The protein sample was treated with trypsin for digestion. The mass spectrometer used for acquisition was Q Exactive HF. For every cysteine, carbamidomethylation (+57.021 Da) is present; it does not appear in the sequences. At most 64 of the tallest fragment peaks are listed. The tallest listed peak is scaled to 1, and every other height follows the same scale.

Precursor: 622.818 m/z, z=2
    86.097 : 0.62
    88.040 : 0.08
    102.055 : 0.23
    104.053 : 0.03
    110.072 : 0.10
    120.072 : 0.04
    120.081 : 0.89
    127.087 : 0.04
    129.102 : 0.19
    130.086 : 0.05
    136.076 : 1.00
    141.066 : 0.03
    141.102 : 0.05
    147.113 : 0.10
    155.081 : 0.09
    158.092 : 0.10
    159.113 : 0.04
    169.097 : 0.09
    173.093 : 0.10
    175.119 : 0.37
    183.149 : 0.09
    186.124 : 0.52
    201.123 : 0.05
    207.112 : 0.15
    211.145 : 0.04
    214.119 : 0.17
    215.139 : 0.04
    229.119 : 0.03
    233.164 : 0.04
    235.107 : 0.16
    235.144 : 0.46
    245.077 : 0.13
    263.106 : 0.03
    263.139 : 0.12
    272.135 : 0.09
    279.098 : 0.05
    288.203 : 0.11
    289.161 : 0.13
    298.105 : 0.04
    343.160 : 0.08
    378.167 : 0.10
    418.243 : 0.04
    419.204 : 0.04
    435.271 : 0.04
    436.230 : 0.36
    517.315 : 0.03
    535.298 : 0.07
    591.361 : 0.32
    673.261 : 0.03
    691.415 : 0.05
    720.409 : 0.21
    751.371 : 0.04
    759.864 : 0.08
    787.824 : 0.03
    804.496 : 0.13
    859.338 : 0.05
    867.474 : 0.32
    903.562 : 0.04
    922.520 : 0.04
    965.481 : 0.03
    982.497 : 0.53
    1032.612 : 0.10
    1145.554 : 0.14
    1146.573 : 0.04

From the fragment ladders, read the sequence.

The precursor m/z of 622.818 at charge 2+ translates to a neutral mass of 1243.621 Da.

The y ladder begins at 19.018 (water plus a proton) and is read from the C-terminus:
y1 175.119: +156.101 = R
y2 288.203: +113.084 = L/I
y3 435.271: +147.068 = F
y? 591.361: +156.090 = a gap that fits R, or G + V (order open)
y? 720.409: +129.048 = E
y? 867.474: +147.065 = F
y? 982.497: +115.023 = D
y? 1145.554: +163.057 = Y
Remaining mass between the last y ion and MH+: 99.07 = V

Here is the b series, read from the N-terminus and starting from a proton (1.007):
b2 263.139: +262.132 = a gap that fits V + Y (order open)
b3 378.167: +115.028 = D

Reading, N- to C-terminus: VYDFE<156.090>FLR (unresolved stretches are given as masses). I and L are not distinguished.

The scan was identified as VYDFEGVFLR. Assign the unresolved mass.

- GV: calculated 156.090, observed 156.090
Whole peptide: calculated 1243.624 Da, measured 1243.621.

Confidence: 99%
Peak labels:
175.119  y1
288.203  y2
435.271  y3
591.361  y5
720.409  y6
867.474  y7
982.497  y8
1145.554  y9
263.139  b2
378.167  b3
158.092  y1-NH3
418.243  y3-NH3
517.315  y4-NH3
965.481  y8-NH3
235.144  a2
279.098  int(YD)
86.097  immonium L/I
88.040  immonium D
102.055  immonium E
120.081  immonium F
136.076  immonium Y